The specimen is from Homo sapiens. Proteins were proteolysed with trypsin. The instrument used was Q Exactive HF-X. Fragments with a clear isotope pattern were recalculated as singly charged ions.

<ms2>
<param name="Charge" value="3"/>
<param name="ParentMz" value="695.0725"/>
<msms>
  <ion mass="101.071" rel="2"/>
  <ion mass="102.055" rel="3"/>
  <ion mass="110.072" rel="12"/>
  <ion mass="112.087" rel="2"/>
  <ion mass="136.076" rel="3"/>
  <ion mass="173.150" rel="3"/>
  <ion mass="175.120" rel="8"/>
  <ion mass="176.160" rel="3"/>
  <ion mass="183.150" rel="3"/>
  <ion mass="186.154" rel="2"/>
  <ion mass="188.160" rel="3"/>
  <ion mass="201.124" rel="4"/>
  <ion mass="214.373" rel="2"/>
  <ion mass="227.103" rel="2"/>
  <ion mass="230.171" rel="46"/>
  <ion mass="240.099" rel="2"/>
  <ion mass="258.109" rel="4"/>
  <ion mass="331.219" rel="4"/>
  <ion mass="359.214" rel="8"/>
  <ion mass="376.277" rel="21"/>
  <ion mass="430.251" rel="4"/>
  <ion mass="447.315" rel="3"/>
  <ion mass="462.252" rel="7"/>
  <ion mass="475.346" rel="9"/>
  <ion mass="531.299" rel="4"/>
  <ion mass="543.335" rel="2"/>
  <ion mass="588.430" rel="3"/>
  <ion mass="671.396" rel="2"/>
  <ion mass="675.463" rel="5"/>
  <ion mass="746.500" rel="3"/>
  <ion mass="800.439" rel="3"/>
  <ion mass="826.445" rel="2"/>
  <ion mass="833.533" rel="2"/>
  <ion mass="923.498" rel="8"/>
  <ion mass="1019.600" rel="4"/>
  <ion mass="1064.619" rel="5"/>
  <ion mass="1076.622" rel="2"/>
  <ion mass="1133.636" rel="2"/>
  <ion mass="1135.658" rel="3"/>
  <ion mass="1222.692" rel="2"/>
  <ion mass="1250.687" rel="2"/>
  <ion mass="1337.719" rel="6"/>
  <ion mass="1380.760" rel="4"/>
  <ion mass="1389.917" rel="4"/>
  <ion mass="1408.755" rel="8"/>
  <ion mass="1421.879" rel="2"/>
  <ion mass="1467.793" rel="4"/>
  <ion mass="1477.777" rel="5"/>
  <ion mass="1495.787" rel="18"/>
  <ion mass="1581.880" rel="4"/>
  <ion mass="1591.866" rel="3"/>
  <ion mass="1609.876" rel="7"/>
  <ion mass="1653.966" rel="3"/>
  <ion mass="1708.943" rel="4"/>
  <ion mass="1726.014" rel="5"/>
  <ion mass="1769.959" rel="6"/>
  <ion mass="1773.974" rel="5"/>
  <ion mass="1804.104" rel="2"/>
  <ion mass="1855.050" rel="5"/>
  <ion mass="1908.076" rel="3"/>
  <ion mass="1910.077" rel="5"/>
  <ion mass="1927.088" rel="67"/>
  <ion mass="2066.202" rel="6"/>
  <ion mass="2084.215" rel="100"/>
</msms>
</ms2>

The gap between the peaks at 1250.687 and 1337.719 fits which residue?
Gap: 87.032 | Match: serine (S) | Residue mass: 87.032

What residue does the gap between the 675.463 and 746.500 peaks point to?
Delta = 71.037; match: alanine (A) (residue mass 71.037).

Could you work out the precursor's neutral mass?
2082.196 Da, which is the difference m/z − 1.00728 multiplied by 3.

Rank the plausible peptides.
1) (+229.16)-EATMK(+229.16)GSSSASIVK(+229.16), probability 0.99

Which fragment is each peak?
102.06 E immonium; 230.17 cleaved tag; 331.22 a1; 359.21 b1; 376.28 y1; 430.25 b2; 475.35 y2; 531.30 b3; 588.43 y3; 675.46 y4; 746.50 y5; 833.53 y6; 1019.60 b5; 1064.62 y9; 1076.62 b6; 1222.69 a8; 1250.69 b8; 1337.72 b9; 1380.76 a10; 1408.76 b10; 1421.88 y10; 1467.79 a11; 1477.78 b11-H2O; 1495.79 b11; 1653.97 y12

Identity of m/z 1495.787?
The identity of the m/z 1495.787 peak is b11: the first 11 residues (EATMKGSSSAS), charge 1+.

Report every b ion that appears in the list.
b1, b2, b3, b5, b6, b8, b9, b10 and b11.

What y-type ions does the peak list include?
y1, y2, y3, y4, y5, y6, y9, y10 and y12.

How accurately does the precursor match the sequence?
-0.3 ppm, based on a calculated m/z of 695.0727.